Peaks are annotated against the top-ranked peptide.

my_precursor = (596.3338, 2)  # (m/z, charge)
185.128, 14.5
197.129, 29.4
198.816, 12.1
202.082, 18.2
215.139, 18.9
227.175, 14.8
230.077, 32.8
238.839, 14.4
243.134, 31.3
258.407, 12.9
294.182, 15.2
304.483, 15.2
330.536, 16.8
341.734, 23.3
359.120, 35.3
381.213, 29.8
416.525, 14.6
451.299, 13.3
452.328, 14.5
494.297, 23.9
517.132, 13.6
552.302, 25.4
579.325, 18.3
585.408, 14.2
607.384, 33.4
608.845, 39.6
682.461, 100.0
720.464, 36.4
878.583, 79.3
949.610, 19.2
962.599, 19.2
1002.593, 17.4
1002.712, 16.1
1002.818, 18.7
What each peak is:
381.213 y3
494.297 y4
607.384 y5
720.464 y6
962.599 y8
230.077 b2
359.120 b3
202.082 a2
Possible peptides:
- NDELLIIFSK, 0.99
Mods: none; Elemental formula: C55H90N12O17; Precursor mass error: -1.4 ppm; Share of listed intensity explained: 27%; Bonds covered: 6 of 9; Organism: Chlorobaculum tepidum; Order not fixed by the main ion series: N1-D2, F8-K10

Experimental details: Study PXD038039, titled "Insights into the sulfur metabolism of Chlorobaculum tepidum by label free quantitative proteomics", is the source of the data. Origin (species): Chlorobaculum tepidum TLS. Experimental condition: material: whole cell lysate; time: 40 hours post incubation. Proteins were digested with trypsin. Fragmentation was done with HCD.